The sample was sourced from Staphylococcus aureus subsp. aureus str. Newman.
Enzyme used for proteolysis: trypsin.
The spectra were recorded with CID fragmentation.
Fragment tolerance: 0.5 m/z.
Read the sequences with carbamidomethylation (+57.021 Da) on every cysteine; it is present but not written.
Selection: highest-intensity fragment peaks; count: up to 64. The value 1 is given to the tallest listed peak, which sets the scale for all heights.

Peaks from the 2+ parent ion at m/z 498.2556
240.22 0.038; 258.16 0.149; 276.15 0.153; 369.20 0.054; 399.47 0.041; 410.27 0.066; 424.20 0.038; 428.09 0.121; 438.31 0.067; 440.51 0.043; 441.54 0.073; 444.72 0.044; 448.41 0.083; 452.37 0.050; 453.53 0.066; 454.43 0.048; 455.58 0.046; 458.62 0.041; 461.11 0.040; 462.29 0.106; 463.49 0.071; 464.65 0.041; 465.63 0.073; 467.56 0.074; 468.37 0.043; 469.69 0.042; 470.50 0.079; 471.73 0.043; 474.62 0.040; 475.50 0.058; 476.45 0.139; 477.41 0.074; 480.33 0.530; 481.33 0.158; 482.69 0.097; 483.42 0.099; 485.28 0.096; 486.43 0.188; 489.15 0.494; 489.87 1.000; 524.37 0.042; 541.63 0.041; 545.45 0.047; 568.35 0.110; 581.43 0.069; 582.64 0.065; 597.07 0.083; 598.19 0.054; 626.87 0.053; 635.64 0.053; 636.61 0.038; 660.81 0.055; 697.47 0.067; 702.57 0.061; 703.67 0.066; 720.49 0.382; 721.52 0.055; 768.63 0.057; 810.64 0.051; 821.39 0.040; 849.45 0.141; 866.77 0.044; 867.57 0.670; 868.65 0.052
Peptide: KGLEYEEK, very high
Mass error: -0.5 ppm; Explained intensity: 34%; Bonds covered: 5 of 7; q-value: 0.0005; Source protein: Aspartyl/glutamyl-tRNA(Asn/Gln) amidotransferase subunit B (gatB, A6QIC7); Order taken from the database: G2-L3, Y5-E6
Fragment annotation:
276.15 y2 +EK
568.35 y4 +YE
697.47 y5 +E
867.57 y7 +GL
428.09 b4
720.49 b6 +YE
849.45 b7 +E
258.16 y2-H2O
410.27 b4-H2O
489.15 precursor-H2O^2+
721.52 b6 13C
868.65 y7 13C